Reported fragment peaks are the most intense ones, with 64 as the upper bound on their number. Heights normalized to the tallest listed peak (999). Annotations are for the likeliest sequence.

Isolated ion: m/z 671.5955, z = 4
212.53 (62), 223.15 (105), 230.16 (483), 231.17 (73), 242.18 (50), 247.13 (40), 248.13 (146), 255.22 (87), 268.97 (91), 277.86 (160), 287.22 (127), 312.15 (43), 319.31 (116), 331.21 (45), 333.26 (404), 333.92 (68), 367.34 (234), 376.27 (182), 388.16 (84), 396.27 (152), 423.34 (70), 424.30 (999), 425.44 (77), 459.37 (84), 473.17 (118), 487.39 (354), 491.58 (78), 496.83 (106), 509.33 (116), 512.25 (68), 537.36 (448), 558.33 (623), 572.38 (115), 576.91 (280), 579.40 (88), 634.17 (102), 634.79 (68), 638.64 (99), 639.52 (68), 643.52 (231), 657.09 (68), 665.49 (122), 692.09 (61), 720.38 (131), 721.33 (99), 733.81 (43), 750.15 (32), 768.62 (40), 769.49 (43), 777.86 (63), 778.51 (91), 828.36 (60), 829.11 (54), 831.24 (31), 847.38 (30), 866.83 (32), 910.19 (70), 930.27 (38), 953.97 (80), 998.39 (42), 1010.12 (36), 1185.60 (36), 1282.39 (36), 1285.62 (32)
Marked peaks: 287.22 -> b1, 333.26 -> b4^2, 367.34 -> y2^2, 376.27 -> y1, 396.27 -> a2, 424.30 -> b2, 425.44 -> b2 13C, 496.83 -> y5^2, 509.33 -> a3, 537.36 -> b3, 576.91 -> y6^2, 665.49 -> b4, 692.09 -> y8^2, 720.38 -> y9^2, 777.86 -> y10^2, 778.51 -> b5, 828.36 -> y11^2, 1010.12 -> y14^2
Best candidate: [TMT6plex]-GHIQLSYTDGDDC[Carbamidomethyl]GSDK[TMT6plex]K[TMT6plex] (almost certain, 99%)
Modifications: a TMT 6/10/11-plex tag on the N-terminus, carbamidomethylation on C13, a TMT 6/10/11-plex tag on K17 and a TMT 6/10/11-plex tag on K18 | Elemental formula: C105[13C]12H186N27[15N]3O39S | Theoretical neutral mass: 2682.3528 Da | Matched intensity: 44% | Bonds covered: 13 of 17 | Protein: Cation-independent mannose-6-phosphate receptor (Igf2r, Q07113) | Organism: Mus musculus | Observed mass: 2682.353 Da | Order not fixed by the main ion series: S6-Y7, G14-D16

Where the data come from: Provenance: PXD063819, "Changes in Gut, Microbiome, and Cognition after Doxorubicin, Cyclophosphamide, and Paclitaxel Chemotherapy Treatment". This sample is of Mus musculus origin. Enzymatic digestion was performed using trypsin. The experiment used Orbitrap Eclipse as its mass spectrometer. Fragment m/z values are accurate only to about 0.5.